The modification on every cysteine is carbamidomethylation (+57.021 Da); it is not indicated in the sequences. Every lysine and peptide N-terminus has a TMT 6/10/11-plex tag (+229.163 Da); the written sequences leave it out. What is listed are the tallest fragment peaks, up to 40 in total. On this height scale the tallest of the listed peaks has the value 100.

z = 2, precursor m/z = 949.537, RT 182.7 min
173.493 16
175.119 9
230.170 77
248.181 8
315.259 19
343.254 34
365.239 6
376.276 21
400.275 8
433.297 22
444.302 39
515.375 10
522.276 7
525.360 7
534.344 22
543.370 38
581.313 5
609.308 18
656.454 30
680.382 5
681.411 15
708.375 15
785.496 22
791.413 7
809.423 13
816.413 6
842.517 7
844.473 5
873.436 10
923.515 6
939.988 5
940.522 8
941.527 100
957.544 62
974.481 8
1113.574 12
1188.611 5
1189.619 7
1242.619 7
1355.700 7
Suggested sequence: LTVLEGDPYFTGK, 0.99
Molecular formula: C83[13C]8H142N16[15N]2O25 | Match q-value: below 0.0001 | Measured neutral mass: 1897.059 Da | Order not fixed by the main ion series: none
Assignments:
173.493 16 ?
175.119 9 ?
230.170 77 whole tag
248.181 8 ?
315.259 19 a1
343.254 34 b1
365.239 6 ?
376.276 21 y1
400.275 8 ?
433.297 22 y2
444.302 39 b2
515.375 10 a3
522.276 7 ?
525.360 7 b3-H2O
534.344 22 y3
543.370 38 b3
581.313 5 ?
609.308 18 ?
656.454 30 b4
680.382 5 ?
681.411 15 y4
708.375 15 ?
785.496 22 b5
791.413 7 ?
809.423 13 ?
816.413 6 ?
842.517 7 b6
844.473 5 y5
873.436 10 ?
923.515 6 y6-H2O
939.988 5 ?
940.522 8 precursor-H2O²⁺
941.527 100 y6
957.544 62 b7
974.481 8 ?
1113.574 12 y8
1188.611 5 ?
1189.619 7 ?
1242.619 7 y9
1355.700 7 y10

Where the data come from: Species: Sus scrofa domesticus. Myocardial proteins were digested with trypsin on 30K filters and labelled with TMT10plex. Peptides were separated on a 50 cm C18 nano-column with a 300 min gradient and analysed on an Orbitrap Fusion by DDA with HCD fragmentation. Digestion was done with trypsin. Spectra were recorded on Orbitrap Fusion using HCD fragmentation.